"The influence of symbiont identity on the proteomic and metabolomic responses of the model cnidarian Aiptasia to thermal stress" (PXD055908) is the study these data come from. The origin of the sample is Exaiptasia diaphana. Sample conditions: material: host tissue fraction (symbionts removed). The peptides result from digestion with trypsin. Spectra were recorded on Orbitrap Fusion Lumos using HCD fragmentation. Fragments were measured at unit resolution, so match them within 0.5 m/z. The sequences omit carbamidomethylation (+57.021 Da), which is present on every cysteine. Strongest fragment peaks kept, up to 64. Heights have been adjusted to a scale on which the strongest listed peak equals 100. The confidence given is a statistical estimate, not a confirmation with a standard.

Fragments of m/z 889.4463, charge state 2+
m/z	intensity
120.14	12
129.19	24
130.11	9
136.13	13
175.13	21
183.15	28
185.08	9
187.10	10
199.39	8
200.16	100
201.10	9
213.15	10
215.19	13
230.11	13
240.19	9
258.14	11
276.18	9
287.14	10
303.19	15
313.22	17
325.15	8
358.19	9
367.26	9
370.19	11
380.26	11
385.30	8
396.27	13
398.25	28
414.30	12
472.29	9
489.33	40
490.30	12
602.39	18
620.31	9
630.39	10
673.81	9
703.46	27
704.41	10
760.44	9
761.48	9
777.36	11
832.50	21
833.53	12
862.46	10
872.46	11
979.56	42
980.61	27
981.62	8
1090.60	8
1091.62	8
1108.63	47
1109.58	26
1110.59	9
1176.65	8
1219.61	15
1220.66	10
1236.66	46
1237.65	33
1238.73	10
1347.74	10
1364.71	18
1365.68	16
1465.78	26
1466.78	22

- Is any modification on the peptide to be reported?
  None to report.

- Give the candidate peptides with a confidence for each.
  AQITQQEFETIWQR - 99%

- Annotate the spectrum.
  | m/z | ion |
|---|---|
| 120.14 | F immonium |
| 175.13 | y1 |
| 183.15 | b2-NH3 |
| 200.16 | b2 |
| 303.19 | y2 |
| 313.22 | b3 |
| 396.27 | b4-H2O |
| 414.30 | b4 |
| 472.29 | y3-NH3 |
| 489.33 | y3 |
| 490.30 | y3 iso1 |
| 602.39 | y4 |
| 703.46 | y5 |
| 704.41 | y5 iso1 |
| 832.50 | y6 |
| 833.53 | y6 iso1 |
| 979.56 | y7 |
| 980.61 | y7 iso1 |
| 1090.60 | y8-H2O |
| 1108.63 | y8 |
| 1109.58 | y8 iso1 |
| 1176.65 | b10 |
| 1219.61 | y9-NH3 |
| 1220.66 | y9-NH3 iso1 |
| 1236.66 | y9 |
| 1237.65 | y9 iso1 |
| 1364.71 | y10 |
| 1365.68 | y10 iso1 |
| 1465.78 | y11 |
| 1466.78 | y11 iso1 |

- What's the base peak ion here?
  The ion b2 gives the peak at m/z 200.16; it corresponds to the first 2 residues (AQ), charge 1+.